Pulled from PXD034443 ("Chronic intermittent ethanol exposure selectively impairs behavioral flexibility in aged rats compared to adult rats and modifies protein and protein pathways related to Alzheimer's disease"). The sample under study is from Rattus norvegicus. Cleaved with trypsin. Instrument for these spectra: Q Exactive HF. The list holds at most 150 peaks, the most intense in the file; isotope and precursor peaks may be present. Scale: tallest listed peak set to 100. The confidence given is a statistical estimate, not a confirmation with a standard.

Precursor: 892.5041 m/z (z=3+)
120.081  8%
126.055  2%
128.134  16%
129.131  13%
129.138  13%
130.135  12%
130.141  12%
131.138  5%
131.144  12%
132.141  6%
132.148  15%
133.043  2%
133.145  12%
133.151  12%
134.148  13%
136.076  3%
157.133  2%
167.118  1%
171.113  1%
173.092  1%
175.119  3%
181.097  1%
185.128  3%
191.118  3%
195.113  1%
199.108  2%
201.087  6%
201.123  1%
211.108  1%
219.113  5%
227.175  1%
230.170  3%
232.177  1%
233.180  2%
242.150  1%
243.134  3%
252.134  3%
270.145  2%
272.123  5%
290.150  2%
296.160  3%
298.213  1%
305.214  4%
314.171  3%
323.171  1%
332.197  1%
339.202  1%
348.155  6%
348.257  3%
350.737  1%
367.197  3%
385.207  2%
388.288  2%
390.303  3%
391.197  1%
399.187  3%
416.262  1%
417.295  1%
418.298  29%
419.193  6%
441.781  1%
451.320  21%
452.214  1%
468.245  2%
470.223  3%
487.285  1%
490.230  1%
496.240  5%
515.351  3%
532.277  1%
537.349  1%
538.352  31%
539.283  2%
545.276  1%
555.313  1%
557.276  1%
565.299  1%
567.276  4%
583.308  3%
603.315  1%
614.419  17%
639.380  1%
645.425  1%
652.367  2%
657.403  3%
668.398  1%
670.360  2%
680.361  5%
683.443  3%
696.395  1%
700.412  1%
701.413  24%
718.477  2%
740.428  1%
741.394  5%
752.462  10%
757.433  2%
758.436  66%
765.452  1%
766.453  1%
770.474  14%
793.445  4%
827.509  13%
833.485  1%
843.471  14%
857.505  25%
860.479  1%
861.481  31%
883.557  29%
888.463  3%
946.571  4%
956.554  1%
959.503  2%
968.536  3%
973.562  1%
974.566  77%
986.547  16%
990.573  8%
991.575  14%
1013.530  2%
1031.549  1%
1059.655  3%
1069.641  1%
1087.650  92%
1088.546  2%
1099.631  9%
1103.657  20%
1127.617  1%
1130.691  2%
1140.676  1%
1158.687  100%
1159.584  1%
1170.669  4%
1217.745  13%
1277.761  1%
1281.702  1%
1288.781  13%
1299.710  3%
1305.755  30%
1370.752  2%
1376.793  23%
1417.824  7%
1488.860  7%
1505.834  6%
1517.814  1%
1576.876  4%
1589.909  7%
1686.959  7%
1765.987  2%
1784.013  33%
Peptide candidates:
1) [+304.2071]-IPVSC[+57.0215]LIAFAEALEVGYSK[+304.2071] [99%]
Mods: a TMTpro tag on the N-terminus, carbamidomethylation on C5 and a TMTpro tag on K19
Theoretical neutral mass: 2674.4901 Da
Matched intensity: 73%
Bond coverage: 17 of 18
Taxon: Rattus norvegicus
Precursor neutral mass: 2674.490 Da
Order not fixed by the main ion series: S4-C5
Identified fragments: imm(F) = 120.081 | tag reporter = 128.134 | tag reporter = 129.131 | tag reporter = 129.138 | tag reporter = 130.135 | tag reporter = 130.141 | tag reporter = 131.138 | tag reporter = 131.144 | tag reporter = 132.141 | tag reporter = 132.148 | imm(C(cam)) = 133.043 | tag reporter = 133.145 | tag reporter = 133.151 | tag reporter = 134.148 | imm(Y) = 136.076 | int(IA-CO) = 157.133 | int(AE-CO) = 173.092 | int(IA) = 185.128 | int(AF-CO) = 191.118 | int(AE) = 201.087 | int(AF) = 219.113 | int(LI) = 227.175 | int(LE) = 243.134 | int(AEA) = 272.123 | int(AFA) = 290.150 | int(EAL-H2O) = 296.160 | int(LIA) = 298.213 | tag ion = 305.214 | int(EAL) = 314.171 | int(IAF) = 332.197 | int(FAE) = 348.155 | int(AEAL) = 385.207 | a1 = 390.303 | b1 = 418.298 | int(AFAE) = 419.193 | y1 = 451.320 | b2 = 515.351 | y2 = 538.352 | int(PVSC[+57.0215]L) = 557.276 | b3 = 614.419 | int(PVSC[+57.0215]LI) = 670.360 | b4-H2O = 683.443 | y3 = 701.413 | y4-H2O = 740.428 | y4 = 758.436 | a5 = 833.485 | b5-H2O = 843.471 | y5 = 857.505 | b5 = 861.481 | a6 = 946.571 | b6-H2O = 956.554 | y6-H2O = 968.536 | b6 = 974.566 | y6 = 986.547 | y16++ = 1031.549 | a7 = 1059.655 | b7-H2O = 1069.641 | b7 = 1087.650 | y7 = 1099.631 | a8 = 1130.691 | b8-H2O = 1140.676 | b8 = 1158.687 | y8 = 1170.669 | a9 = 1277.761 | y9-H2O = 1281.702 | y9 = 1299.710 | b9 = 1305.755 | y10 = 1370.752 | b10 = 1376.793 | b11 = 1505.834 | y11 = 1517.814 | b12 = 1576.876